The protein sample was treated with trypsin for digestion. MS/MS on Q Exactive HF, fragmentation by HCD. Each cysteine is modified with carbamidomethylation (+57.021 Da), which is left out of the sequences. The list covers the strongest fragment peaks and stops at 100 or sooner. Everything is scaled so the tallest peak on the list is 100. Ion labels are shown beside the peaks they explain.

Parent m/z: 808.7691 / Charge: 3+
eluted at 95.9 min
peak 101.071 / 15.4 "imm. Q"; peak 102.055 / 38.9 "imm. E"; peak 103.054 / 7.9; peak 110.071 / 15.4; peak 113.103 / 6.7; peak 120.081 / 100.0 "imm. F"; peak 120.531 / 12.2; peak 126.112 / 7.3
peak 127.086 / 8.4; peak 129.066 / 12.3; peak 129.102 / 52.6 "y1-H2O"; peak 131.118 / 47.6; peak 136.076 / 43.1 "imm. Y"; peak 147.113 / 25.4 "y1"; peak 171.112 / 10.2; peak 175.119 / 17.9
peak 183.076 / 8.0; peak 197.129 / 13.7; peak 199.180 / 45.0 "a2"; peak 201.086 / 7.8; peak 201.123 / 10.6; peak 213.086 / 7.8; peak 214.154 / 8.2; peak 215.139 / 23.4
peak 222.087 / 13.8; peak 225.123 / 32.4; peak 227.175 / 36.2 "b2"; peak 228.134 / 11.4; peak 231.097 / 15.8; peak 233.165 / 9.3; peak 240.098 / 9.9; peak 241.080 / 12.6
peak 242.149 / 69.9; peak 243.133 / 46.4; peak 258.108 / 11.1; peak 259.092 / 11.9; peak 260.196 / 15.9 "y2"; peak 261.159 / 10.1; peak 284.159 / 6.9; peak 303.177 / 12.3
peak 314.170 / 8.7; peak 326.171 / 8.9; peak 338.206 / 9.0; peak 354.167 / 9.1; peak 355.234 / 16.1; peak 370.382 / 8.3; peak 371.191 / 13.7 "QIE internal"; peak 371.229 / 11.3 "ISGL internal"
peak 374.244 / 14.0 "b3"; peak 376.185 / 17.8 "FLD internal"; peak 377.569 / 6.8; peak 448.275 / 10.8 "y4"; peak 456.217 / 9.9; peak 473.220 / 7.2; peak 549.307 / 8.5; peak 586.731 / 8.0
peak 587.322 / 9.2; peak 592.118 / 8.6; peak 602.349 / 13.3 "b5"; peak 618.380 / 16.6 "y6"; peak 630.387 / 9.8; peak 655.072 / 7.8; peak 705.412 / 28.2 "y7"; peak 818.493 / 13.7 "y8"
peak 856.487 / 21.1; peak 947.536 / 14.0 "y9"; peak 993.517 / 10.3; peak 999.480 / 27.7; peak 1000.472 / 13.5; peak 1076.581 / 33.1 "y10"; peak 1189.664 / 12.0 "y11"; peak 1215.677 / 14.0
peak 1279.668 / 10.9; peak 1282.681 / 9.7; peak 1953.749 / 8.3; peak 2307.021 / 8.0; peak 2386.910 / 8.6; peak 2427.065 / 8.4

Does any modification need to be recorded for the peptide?
No reportable modification.

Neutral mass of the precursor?
2423.285 Da; that is (m/z − 1.00728) times 3.

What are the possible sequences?
LIFLDLYDNQIEEISGLSTLK
Confidence: 99%
Other contenders: none found

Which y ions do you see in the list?
y1, y2, y4, y6, y7, y8, y9, y10 and y11.

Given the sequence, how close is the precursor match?
The expected m/z is 808.7685, making the error +0.8 ppm.